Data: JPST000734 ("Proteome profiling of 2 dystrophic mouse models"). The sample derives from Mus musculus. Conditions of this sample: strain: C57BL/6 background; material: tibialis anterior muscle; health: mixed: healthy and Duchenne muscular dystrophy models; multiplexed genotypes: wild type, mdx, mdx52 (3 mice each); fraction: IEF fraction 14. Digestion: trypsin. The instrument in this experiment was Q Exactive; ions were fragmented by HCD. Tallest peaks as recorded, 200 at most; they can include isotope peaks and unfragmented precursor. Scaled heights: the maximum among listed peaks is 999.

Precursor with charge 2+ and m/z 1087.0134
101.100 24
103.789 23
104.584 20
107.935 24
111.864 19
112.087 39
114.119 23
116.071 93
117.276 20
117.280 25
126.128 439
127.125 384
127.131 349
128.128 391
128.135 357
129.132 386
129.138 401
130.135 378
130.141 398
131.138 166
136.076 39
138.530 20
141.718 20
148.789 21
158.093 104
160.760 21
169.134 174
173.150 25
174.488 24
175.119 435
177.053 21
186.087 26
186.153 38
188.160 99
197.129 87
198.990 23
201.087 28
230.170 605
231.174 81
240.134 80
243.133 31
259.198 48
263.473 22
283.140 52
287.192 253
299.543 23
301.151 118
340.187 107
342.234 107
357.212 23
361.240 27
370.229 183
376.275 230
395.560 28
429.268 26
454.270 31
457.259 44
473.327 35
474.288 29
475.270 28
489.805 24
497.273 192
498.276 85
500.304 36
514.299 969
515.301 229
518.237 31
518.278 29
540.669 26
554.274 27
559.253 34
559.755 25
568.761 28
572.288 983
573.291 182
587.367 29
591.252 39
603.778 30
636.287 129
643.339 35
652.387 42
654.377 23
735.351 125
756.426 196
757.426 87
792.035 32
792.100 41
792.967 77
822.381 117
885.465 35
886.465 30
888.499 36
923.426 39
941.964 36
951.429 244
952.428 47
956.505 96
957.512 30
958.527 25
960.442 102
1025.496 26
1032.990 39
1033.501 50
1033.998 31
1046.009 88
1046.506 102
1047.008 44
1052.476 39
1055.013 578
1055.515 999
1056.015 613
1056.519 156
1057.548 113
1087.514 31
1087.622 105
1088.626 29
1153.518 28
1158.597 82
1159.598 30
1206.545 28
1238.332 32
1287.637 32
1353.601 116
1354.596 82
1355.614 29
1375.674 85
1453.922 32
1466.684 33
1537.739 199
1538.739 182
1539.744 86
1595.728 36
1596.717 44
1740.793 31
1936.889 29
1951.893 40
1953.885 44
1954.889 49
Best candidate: (+229.16)-GM(+15.99)SDYSETTAEIEPVE(+14.02)R, 0.90
Calculated monoisotopic mass: 2172.0095 Da; Error: +1.2 ppm; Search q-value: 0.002; From protein: Titin (Ttn, A2ASS6); Protein positions: 31213-31229; Protein's organism: Mus musculus; Precursor neutral mass: 2172.012 Da; Stretches of unproven order: M2-D4, Y5-S6, P14-E16
What each peak is: 175.119 y1 | 514.299 y4 | 643.339 y5 | 756.426 y6 | 885.465 y7 | 956.505 y8 | 1057.548 y9 | 1158.597 y10 | 1287.637 y11 | 1537.739 y13 | 287.192 b1 | 636.287 b4 | 158.093 y1-NH3 | 301.151 y2-NH3 | 497.273 y4-NH3 | 370.229 b2-CH4SO | 457.259 b3-CH4SO | 572.288 b4-CH4SO | 735.351 b5-CH4SO | 822.381 b6-CH4SO | 951.429 b7-CH4SO | 1052.476 b8-CH4SO | 1153.518 b9-CH4SO | 1353.601 b11-CH4SO | 1466.684 b12-CH4SO | 1595.728 b13-CH4SO | 259.198 a1 | 1055.013 precursor-CH4SO++ | 340.187 IEP internal | 112.087 immonium R-NH3 | 136.076 immonium Y | 230.170 tag ion | 126.128 tag reporter | 127.125 tag reporter | 127.131 tag reporter | 128.128 tag reporter | 128.135 tag reporter | 129.132 tag reporter | 129.138 tag reporter | 130.135 tag reporter | 130.141 tag reporter | 131.138 tag reporter | 231.174 tag ion M+1 | 498.276 y4-NH3 M+1 | 515.301 y4 M+1 | 573.291 b4-CH4SO M+1 | 757.426 y6 M+1 | 886.465 y7 M+1 | 952.428 b7-CH4SO M+1 | 957.512 y8 M+1 | 1055.515 precursor-CH4SO++ M+1 | 1056.015 precursor-CH4SO++ M+2 | 1056.519 precursor-CH4SO++ M+3 | 1159.598 y10 M+1 | 1354.596 b11-CH4SO M+1 | 1538.739 y13 M+1 | 1539.744 y13 M+2